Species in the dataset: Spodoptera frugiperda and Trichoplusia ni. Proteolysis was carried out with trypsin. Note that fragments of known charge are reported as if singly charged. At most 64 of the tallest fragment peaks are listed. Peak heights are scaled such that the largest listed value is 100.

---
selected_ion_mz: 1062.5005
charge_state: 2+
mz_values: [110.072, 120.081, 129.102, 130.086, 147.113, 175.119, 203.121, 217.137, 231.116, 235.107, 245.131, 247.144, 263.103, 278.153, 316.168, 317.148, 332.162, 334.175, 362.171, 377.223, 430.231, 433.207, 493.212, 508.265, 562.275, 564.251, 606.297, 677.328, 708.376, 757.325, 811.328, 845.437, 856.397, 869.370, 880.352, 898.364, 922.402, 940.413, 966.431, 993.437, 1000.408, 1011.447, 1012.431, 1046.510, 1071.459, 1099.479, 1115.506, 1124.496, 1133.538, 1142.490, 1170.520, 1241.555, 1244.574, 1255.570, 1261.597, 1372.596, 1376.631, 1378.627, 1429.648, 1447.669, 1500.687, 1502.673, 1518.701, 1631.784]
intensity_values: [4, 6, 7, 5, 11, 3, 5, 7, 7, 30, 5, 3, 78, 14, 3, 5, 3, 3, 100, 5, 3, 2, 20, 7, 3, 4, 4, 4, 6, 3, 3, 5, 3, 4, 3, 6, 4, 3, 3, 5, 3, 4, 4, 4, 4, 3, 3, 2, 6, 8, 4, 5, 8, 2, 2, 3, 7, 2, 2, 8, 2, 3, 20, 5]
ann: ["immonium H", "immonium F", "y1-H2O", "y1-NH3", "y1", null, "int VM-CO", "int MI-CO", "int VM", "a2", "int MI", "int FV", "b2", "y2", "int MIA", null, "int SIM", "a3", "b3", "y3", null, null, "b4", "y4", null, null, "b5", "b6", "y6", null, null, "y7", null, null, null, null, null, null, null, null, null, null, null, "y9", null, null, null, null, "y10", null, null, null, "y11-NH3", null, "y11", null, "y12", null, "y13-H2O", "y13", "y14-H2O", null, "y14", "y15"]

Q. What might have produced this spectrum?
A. DFVMIAADQSNSHSIMVMK
Estimated confidence: 0.99

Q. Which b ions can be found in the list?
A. b2, b3, b4, b5 and b6.